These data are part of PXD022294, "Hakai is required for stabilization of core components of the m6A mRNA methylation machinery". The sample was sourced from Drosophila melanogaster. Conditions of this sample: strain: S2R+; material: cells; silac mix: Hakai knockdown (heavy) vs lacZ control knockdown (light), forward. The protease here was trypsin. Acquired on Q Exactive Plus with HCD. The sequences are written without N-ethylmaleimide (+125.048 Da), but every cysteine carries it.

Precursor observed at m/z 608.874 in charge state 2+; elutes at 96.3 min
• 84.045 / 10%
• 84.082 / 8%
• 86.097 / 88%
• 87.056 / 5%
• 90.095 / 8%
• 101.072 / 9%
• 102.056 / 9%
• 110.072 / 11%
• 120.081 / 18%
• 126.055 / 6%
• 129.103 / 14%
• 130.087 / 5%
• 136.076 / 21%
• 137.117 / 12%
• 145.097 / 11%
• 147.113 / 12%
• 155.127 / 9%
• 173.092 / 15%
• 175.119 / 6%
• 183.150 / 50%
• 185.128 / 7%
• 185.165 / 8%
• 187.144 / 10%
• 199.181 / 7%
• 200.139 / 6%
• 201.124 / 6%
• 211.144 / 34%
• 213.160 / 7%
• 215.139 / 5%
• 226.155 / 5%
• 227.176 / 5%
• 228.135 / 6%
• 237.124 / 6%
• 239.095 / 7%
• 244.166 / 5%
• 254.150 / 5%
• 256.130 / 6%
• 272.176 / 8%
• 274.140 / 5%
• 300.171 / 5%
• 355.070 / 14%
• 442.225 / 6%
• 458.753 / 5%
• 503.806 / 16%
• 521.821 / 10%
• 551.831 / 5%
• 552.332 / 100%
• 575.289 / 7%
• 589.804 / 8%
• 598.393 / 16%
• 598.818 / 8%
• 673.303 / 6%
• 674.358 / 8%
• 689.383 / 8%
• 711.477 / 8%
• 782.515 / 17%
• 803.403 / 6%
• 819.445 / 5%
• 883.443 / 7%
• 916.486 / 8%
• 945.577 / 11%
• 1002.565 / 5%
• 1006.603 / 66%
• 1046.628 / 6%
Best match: no reliable match
Measured neutral mass: 1215.733 Da